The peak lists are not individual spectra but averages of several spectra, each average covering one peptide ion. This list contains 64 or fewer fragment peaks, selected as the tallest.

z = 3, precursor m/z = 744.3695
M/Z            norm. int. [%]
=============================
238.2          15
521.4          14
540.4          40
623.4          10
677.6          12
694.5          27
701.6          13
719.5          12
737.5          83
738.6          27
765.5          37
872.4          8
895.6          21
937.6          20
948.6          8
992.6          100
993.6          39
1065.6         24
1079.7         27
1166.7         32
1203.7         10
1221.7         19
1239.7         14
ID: LHIGDSAAGDGASSPSAPTPPPTK
Posterior probability: 0.90
Elemental formula: C95H151N27O35
Theoretical neutral mass: 2230.0866 Da
Intensity explained: 89%
Backbone bonds with an ion: 9 of 23
Matched peaks:
| m/z | ion |
|---|---|
| 521.4 | y5-H2O |
| 540.4 | y11++ |
| 623.4 | b6 |
| 694.5 | b7 |
| 719.5 | y7-H2O |
| 737.5 | y7 |
| 738.6 | y7 iso1 |
| 765.5 | b8 |
| 895.6 | y9 |
| 937.6 | b10 |
| 992.6 | y10 |
| 993.6 | y10 iso1 |
| 1065.6 | b12 |
| 1079.7 | y11 |
| 1166.7 | y12 |
| 1221.7 | b14-H2O |
| 1239.7 | b14 |

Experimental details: The sample was sourced from Zea mays. Spectra were acquired by HCD fragmentation. Fragment m/z values are accurate only to about 0.5.